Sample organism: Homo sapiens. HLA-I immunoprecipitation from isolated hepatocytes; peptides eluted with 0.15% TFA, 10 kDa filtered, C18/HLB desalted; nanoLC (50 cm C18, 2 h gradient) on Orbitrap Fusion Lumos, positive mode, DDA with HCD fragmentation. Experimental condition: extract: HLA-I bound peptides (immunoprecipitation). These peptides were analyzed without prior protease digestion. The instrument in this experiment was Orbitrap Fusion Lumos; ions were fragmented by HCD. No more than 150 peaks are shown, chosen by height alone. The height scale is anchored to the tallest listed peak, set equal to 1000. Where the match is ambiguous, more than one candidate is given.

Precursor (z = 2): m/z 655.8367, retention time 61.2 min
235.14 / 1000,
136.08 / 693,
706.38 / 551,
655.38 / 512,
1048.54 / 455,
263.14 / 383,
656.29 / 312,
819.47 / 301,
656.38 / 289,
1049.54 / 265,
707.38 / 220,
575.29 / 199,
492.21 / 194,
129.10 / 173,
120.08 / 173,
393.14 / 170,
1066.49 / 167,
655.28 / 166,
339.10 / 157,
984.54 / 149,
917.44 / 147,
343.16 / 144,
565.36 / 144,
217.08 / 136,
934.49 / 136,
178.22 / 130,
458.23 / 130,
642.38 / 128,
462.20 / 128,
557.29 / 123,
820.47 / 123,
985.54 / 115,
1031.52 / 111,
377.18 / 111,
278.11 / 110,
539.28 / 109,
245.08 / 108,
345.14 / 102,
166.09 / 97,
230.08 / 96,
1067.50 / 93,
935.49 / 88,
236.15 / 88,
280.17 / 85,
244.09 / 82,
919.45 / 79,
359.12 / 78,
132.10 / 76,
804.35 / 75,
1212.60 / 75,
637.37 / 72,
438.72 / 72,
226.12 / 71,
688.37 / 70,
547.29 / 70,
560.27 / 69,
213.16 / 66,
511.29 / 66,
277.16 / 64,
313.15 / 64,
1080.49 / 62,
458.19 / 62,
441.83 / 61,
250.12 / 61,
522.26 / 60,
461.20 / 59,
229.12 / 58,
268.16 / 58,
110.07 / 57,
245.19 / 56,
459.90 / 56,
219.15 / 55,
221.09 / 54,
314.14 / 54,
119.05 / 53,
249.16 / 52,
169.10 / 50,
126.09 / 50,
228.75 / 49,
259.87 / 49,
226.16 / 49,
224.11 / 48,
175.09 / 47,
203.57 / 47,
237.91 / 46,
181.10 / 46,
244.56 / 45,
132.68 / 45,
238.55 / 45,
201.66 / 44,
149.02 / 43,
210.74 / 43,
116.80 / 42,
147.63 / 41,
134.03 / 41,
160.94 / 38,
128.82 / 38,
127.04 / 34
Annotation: y1 132.10, Imm-Y 136.08, internal-DI 229.12, internal-ND 230.08, a2 235.14, a2 M+1 236.15, y2 245.19, internal-YN-28 250.12, b2 263.14, internal-YN 278.11, internal-NDI 343.16, b3 377.18, internal-YND 393.14, internal-GKEM[+15.9949] 462.20, b4 492.21, y6-64 642.38, y6-18 688.37, y6 706.38, y6 M+1 707.38, y7 819.47, y7 M+1 820.47, b8 919.45, y8 934.49, y8 M+1 935.49, y9-64 984.54, y9-64 M+1 985.54, y9-17 1031.52, y9 1048.54, y9 M+1 1049.54, b9 1066.49
What it could be: {"VYNDIGKEM[+15.9949]LL": "99%"}
Monoisotopic mass: 1309.6588 Da
Mass error: +0.0 ppm
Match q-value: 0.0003
Protein: Kinesin-like protein KIF1B (KIF1B, O60333)